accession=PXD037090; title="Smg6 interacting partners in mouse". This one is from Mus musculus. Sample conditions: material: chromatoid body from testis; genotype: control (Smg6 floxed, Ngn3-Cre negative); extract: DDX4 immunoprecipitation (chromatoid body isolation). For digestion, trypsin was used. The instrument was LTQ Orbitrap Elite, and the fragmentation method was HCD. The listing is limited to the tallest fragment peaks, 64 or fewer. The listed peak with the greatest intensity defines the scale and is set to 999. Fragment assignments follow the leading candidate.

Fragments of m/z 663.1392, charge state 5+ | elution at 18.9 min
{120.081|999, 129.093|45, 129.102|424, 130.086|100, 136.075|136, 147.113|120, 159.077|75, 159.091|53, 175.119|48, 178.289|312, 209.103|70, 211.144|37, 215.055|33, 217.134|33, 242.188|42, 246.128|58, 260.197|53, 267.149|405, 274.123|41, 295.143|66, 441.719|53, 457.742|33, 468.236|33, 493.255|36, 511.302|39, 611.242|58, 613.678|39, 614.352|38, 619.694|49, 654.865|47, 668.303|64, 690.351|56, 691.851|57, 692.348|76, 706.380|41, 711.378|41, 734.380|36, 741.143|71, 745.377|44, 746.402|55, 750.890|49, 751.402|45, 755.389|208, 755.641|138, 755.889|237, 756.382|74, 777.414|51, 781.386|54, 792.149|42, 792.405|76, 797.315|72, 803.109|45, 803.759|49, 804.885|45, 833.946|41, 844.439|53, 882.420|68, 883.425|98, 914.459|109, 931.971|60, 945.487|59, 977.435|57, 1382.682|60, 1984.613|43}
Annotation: y1 147.11; y2 260.20; y6 777.41; y7 914.46; y7^2 457.74; y8^2 493.26; y11 1382.68; y11^2 691.85; y12^2 755.89; y19^3 803.11; b2 295.14; y1-H2O 129.10; y1-NH3 130.09; y2-H2O 242.19; y15-H2O^2 931.97; a2 267.15; GT internal 159.08; HA internal 209.10; Imm-F 120.08; Imm-Y 136.08; Imm-W 159.09; y11^2+i 692.35
Rank 1: FFGTEDHAWIKVEQLKPYHAHKEEMIK, probability 0.90
Precursor error: -0.0 ppm
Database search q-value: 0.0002
Protein: Cytokine-like nuclear factor N-PAC (Glyr1, Q922P9)
Residues: 46-72